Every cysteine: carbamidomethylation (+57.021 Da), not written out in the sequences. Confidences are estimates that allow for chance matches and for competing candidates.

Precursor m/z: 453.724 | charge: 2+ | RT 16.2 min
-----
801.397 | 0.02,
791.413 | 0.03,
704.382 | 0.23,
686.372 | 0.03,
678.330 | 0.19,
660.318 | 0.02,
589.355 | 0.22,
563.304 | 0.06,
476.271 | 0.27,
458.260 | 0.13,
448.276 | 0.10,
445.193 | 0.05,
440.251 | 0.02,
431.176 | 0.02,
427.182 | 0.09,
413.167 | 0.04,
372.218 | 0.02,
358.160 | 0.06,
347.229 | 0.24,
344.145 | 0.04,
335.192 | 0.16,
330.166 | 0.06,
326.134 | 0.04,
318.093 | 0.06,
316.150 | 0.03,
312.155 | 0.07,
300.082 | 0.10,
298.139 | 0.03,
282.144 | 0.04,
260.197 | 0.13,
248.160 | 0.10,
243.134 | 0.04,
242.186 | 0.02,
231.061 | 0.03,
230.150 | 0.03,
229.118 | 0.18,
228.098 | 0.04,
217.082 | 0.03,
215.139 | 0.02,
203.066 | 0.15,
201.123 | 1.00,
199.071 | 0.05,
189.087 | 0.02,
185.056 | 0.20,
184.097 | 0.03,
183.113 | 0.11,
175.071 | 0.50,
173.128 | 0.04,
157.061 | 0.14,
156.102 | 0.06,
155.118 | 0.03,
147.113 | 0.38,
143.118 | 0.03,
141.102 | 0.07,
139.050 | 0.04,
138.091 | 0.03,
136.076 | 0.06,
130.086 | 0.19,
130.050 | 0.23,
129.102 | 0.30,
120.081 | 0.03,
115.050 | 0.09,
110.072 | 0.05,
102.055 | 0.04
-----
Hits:
- DLDDISTK (prob. 99%)
Modified residues: none
Molecular formula: C37H63N9O17
Theoretical neutral mass: 905.4342 Da
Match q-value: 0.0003
Organism: Mus musculus
Neutral mass: 905.433 Da
Assignments: 129.102 = y1-H2O, 130.086 = y1-NH3, 147.113 = y1, 201.123 = a2, 229.118 = b2, 230.150 = y2-H2O, 248.160 = y2, 316.150 = a3, 326.134 = b3-H2O, 335.192 = y3, 344.145 = b3, 431.176 = DDIS internal, 448.276 = y4, 563.304 = y5, 660.318 = y6-H2O, 678.330 = y6, 791.413 = y7

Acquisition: Organism of origin: Mus musculus. Proteins were cut into peptides with trypsin. The peptide ions were fragmented by HCD.